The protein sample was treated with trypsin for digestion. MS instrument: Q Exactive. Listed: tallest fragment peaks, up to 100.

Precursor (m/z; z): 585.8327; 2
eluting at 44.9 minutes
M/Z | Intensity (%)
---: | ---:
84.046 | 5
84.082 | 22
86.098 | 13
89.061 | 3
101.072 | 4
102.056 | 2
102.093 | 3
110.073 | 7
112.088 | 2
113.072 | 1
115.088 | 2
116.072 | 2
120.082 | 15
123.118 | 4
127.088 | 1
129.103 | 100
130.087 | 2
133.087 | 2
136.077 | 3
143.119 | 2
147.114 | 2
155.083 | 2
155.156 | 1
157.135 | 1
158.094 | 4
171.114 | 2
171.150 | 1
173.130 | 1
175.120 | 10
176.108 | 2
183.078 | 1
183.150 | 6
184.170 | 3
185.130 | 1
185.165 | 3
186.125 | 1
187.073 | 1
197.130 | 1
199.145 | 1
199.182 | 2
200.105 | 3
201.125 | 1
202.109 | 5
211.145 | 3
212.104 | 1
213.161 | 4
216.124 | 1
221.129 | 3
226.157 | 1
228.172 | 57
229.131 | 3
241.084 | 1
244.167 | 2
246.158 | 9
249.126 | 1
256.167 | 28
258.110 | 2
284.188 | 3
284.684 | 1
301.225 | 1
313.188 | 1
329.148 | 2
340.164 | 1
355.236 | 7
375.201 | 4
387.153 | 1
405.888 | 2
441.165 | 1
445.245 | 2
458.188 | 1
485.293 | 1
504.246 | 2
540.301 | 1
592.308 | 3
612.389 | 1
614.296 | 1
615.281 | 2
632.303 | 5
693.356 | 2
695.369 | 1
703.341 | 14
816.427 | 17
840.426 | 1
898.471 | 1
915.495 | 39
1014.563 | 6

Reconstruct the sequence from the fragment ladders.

The 2+ precursor at m/z 585.8327 corresponds to a neutral mass of 1169.651 Da.

y series | from C-terminus | start H2O + H+ (19.018):
y1 175.120: +156.102 = R
y2 246.158: +71.038 = A
y3 375.201: +129.043 = E
y4 504.246: +129.045 = E
y5 632.303: +128.057 = Q
y6 703.341: +71.038 = A
y7 816.427: +113.086 = L/I
y8 915.495: +99.068 = V
y9 1014.563: +99.068 = V
Gap from the last y ion to MH+: 156.10 = maybe R, or G + V; order not shown

b ladder as read from the N-terminus, with a proton (1.007) as the base:
b2 256.167: +255.160 = maybe R + V; order not shown
b3 355.236: +99.069 = V

Together the steps give [156.10 Da]VVLAQEEAR, with each open stretch written as its mass. Read L as L or I.

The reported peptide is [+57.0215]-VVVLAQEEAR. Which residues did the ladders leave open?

- [+57.0215]-V: calculated 156.090, observed 156.10
Total: 1169.640 Da calculated, 1169.651 Da from the precursor.

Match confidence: 0.85
Fragment annotation: 129.103 a1 | 228.172 a2 | 915.495 y8 | 256.167 b2 | 816.427 y7 | 703.341 y6 | 86.098 imm(L/I) | 175.120 y1 | 246.158 y2 | 355.236 b3 | 1014.563 y9 | 632.303 y5 | 84.046 imm(E-H2O) | 213.161 int. VL | 375.201 y3 | 101.072 imm(Q) | 158.094 y1-NH3 | 229.131 y2-NH3 | 185.165 int. VL-CO | 200.105 int. AQ | 102.056 imm(E) | 504.246 y4 | 329.148 int. AQE | 112.088 imm(R-NH3) | 615.281 y5-NH3 | 258.110 int. QE | 199.145 int. VV | 387.153 int. QEE | 898.471 y8-NH3 | 614.296 y5-H2O | 157.135 int. LA-CO | 458.188 int. AQEE | 185.130 int. LA | 171.150 int. VV-CO | 313.188 int. LAQ